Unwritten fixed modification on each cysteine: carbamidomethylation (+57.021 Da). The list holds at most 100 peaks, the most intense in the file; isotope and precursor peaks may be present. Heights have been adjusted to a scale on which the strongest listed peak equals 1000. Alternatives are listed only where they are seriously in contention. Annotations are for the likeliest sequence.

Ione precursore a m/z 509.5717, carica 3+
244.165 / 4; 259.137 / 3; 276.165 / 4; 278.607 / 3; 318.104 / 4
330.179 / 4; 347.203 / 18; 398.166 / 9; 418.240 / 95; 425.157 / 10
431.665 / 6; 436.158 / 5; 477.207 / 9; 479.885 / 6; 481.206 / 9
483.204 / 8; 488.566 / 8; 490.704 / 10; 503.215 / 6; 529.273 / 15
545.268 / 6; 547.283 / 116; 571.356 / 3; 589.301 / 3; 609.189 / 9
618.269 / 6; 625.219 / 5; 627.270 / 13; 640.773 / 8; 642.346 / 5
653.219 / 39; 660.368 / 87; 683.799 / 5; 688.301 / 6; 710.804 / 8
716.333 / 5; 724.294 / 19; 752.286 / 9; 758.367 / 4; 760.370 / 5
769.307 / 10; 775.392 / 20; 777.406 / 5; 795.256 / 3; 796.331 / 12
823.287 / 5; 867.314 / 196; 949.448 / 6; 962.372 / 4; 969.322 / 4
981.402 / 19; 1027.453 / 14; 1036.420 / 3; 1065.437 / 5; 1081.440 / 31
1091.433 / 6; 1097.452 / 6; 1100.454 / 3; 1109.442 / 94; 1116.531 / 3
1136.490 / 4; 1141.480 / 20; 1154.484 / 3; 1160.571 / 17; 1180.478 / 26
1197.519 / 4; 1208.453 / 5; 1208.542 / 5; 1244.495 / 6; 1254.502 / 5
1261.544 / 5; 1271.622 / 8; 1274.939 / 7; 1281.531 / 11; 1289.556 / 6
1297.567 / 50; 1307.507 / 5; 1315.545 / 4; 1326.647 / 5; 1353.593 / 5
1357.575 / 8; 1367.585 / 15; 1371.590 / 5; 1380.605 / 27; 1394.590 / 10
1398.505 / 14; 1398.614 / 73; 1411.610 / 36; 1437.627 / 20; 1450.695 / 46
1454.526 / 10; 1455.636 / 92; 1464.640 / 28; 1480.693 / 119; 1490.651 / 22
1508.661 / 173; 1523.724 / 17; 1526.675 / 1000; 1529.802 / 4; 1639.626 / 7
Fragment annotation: 276.165 y2 +TR, 347.203 y3 +A, 418.240 y4 +A, 547.283 y5 +E, 660.368 y6 +L, 775.392 y7 +D, 1141.480 y10 +D[Cation:K]NV, 1297.567 y12 +GV, 1398.614 y13 +T, 1455.636 y14 +G, 653.219 b7, 752.286 b8 +V, 867.314 b9 +D, 1109.442 b11 +LE, 1180.478 b12 +A, 259.137 y2-NH3, 330.179 y3-NH3, 529.273 y5-H2O, 642.346 y6-H2O, 758.367 y7-NH3, 640.773 y12-NH3++, 1380.605 y13-H2O, 1437.627 y14-H2O, 962.372 b10-H2O, 1091.433 b11-H2O, 724.294 a8, 1081.440 a11, 1526.675 parent
Sequence: AGTGVDNVDLEAATR with a potassium ion in place of a proton (+37.956 Da) (unlocalised)
Certainty: 90%
Protein: D-3-phosphoglycerate dehydrogenase (PHGDH, O43175)
Species: Homo sapiens
Observed mass: 1525.693 Da

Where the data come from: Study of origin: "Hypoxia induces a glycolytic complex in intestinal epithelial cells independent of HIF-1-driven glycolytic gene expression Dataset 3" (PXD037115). Organism: Homo sapiens. Conditions of this sample: strain: Caco-2; material: cells. Enzymatic digestion was performed using trypsin. MS used: Q Exactive. Multiply charged fragments may be listed at their singly charged m/z, since the data were charge-deconvoluted.